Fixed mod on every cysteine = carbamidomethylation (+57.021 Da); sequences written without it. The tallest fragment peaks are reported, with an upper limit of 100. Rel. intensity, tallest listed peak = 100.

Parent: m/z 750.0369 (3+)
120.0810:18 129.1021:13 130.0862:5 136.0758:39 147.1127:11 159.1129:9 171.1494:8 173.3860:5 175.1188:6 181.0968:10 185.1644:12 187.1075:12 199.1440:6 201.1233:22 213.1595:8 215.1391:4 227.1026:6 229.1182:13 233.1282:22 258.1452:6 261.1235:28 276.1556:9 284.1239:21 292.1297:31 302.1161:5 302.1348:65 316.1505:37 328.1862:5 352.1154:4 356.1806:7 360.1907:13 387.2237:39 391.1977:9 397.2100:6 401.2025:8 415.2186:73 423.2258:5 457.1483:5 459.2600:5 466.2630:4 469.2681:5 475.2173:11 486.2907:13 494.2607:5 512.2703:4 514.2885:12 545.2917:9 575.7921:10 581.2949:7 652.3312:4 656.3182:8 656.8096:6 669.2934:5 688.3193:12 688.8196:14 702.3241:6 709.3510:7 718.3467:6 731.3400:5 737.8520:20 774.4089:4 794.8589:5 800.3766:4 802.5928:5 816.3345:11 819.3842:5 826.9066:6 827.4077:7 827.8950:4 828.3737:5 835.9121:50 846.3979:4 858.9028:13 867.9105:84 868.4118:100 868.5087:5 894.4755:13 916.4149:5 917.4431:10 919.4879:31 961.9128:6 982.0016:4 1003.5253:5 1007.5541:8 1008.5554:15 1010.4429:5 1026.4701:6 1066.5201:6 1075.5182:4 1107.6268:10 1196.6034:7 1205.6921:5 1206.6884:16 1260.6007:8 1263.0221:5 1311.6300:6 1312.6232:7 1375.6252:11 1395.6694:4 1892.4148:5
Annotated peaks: immonium F = 120.0810, y1-H2O = 129.1021, y1-NH3 = 130.0862, immonium Y = 136.0758, y1 = 147.1127, a2 = 159.1129, internal-LV-CO = 185.1644, b2 = 187.1075, internal-DL-CO = 201.1233, internal-LV = 213.1595, internal-DL = 229.1182, internal-PY-CO = 233.1282, y2-H2O = 258.1452, internal-PY = 261.1235, y2 = 276.1556, b3-H2O = 284.1239, b3 = 302.1348, internal-SDL = 316.1505, internal-DLV = 328.1862, internal-VPY = 360.1907, a4 = 387.2237, b4-H2O = 397.2100, b4 = 415.2186, y3 = 423.2258, internal-DGHM(ox) = 457.1483, internal-VPYV = 459.2600, internal-PYVD = 475.2173, a5 = 486.2907, y4 = 494.2607, b5 = 514.2885, y5 = 581.2949, y6 = 652.3312, y13-CH4SO(2+) = 656.3182, y13(2+) = 688.3193, y13(2+)+i = 688.8196, y7 = 709.3510, y14(2+) = 737.8520, b7 = 774.4089, y15(2+) = 819.3842, y16-CH4SO(2+) = 835.9121, y16-H2O(2+) = 858.9028, y16(2+) = 867.9105, y16(2+)+i = 868.4118, y17(2+) = 917.4431, y9 = 919.4879, y10 = 1066.5201, y12-CH4SO = 1196.6034, y12 = 1260.6007, y13-CH4SO = 1311.6300, y13-CH4SO+i = 1312.6232, y13 = 1375.6252
Top candidate: VSDLVPYVDGHM(ox)PLGASAFEK [very strong]
Modified residues: oxidation on M12
Formula: C101H154N24O32S
Mass error: +0.3 ppm
Explained intensity: 74%
Bonds covered: 17 of 20
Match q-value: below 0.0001
Neutral mass: 2247.089 Da
Residues the ladder does not order: V1-S2, G10-H11, P13-L14

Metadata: The sample: organism: human gut microbiota; material: fecal microbes (stool). Proteins were cut into peptides with trypsin. Tandem mass spectra were obtained on Orbitrap Fusion by means of HCD fragmentation.